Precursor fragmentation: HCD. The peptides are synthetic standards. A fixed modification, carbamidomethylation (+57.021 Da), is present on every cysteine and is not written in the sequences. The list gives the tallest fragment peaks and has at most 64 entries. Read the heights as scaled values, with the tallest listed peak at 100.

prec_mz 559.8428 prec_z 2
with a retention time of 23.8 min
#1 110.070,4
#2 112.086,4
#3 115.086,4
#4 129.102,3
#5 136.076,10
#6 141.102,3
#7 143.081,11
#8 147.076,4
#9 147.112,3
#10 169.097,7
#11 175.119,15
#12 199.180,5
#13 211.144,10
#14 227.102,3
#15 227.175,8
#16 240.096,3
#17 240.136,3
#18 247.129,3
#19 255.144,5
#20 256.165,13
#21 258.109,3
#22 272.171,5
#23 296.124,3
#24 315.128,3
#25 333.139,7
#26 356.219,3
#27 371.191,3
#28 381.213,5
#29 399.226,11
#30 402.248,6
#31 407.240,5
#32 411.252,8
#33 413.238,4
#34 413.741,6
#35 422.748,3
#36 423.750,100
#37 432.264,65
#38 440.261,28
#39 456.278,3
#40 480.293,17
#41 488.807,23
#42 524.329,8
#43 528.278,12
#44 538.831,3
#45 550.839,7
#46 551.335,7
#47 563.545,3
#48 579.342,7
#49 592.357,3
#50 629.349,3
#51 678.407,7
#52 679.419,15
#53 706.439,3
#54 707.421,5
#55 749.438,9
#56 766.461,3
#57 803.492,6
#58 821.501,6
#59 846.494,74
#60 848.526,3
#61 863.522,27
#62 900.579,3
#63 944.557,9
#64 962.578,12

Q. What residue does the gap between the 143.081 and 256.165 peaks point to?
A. Here the gap is 113.084, a match for leucine or isoleucine (L/I) with its residue mass of 113.084.

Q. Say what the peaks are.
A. y1 +R = 175.119, y2 +P = 272.171, y4 +PA = 440.261, y7 +AVR = 766.461, y8 +P = 863.522, y8²⁺ = 432.264, y9²⁺ +L = 488.807, y10²⁺ +A = 524.329, b2 +AA = 143.081, b3 +L = 256.165, b7 = 679.419, b10 +PAP = 944.557, y2-NH3 = 255.144, y5-NH3 = 579.342, y6-NH3 = 678.407, y7-NH3 = 749.438, y8-NH3 = 846.494, y8-NH3²⁺ = 423.750, y9-NH3²⁺ = 480.293, a2 = 115.086, precursor-H2O²⁺ = 550.839, precursor-NH3²⁺ = 551.335, int(PA-CO) = 141.102, int(PA) = 169.097, int(LP) = 211.144, int(PAVRPA) = 592.357, immonium R-NH3 = 112.086

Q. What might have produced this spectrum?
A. AALPAVRPAPR (prob. 0.99)

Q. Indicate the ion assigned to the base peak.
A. The ion at m/z 423.750 is y8-NH3²⁺, corresponding to the last 8 residues (PAVRPAPR), charge 2+ after loss of ammonia.

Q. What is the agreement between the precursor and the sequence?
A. Taking 559.8433 as the calculated m/z, the error equals -0.9 ppm.

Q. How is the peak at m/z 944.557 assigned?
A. Identity of m/z 944.557: b10 - the first 10 residues (AALPAVRPAP), charge 1+.

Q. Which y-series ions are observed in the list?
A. y1, y2, y4, y7, y8, y9 and y10.